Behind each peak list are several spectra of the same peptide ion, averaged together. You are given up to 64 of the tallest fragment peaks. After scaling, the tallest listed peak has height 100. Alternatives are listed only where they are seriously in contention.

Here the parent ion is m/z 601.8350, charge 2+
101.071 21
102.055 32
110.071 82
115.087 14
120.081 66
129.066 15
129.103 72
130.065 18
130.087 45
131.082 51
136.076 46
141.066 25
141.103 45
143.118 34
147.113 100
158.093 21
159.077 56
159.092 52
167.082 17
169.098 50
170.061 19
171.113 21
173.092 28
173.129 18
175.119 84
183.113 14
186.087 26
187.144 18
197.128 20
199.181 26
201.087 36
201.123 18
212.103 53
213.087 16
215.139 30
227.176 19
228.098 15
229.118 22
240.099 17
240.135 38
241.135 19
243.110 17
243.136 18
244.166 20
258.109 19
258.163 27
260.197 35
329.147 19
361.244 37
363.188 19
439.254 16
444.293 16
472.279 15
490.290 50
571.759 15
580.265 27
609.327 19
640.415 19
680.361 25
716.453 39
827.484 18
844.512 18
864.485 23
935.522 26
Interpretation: ASAEQLIETIK 0.99
Mods: none; Elemental formula: C52H91N13O19; Calculated mass: 1201.6554 Da; Share of listed intensity explained: 35%; Bond coverage: 7 of 10; Protein match: Copper-exporting P-type ATPase (copA, Q59385); Species: Escherichia coli
Peak assignments: y1 147.113, y2 260.197, y3 361.244, y4 490.290, y6 716.453, y7 844.512, b2 159.077, y1-H2O 129.103, y1-NH3 130.087, y4-H2O 472.279, y7-NH3 827.484, b2-H2O 141.066, b3-H2O 212.103, a2 131.082, AEQ internal 329.147, Imm-Q 101.071, Imm-E 102.055

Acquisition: Species: Escherichia coli. The data were collected using HCD fragmentation.